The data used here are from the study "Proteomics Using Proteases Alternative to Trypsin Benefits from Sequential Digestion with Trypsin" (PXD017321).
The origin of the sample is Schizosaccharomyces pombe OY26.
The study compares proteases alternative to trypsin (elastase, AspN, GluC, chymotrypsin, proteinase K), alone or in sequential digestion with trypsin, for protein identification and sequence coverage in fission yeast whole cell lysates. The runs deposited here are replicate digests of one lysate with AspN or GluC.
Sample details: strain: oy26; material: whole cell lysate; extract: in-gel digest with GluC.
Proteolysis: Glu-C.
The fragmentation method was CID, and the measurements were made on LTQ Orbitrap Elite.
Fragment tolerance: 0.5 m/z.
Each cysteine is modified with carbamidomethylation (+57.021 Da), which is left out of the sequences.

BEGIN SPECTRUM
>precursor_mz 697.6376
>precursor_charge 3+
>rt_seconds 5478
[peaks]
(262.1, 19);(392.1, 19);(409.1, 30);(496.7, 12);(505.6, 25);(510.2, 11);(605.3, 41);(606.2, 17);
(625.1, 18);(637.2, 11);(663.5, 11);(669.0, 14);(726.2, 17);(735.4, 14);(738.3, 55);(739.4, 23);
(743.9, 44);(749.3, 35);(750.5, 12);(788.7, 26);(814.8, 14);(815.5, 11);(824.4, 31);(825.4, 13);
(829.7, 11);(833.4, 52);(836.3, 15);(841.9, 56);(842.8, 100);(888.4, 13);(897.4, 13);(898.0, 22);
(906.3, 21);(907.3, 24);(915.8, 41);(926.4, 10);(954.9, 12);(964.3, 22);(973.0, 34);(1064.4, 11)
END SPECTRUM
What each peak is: y2 262.1, y3 409.1, y5 605.3, y7 749.3, y8 836.3, y11 1064.4, b4 510.2, b5 625.1, b6 738.3, b8 926.4, b15++ 743.9, b17++ 841.9, b18++ 915.8, y3-NH3 392.1, b18-H2O++ 906.3, y5 13C 606.2, b6 13C 739.4
Peptide call: AM(ox)QYDLSTTGGNSGSPVFNE (99%)
Mods: oxidation on M2
Calculated monoisotopic mass: 2089.8899 Da
Mass error: +0.5 ppm
Bonds covered: 10 of 19
Protein's organism: Staphylococcus aureus
Observed mass: 2089.891 Da
Residues whose order the peaks leave open: A1-Y4, S7-T8, G10-N12, G14-S15, P16-V17, N19-E20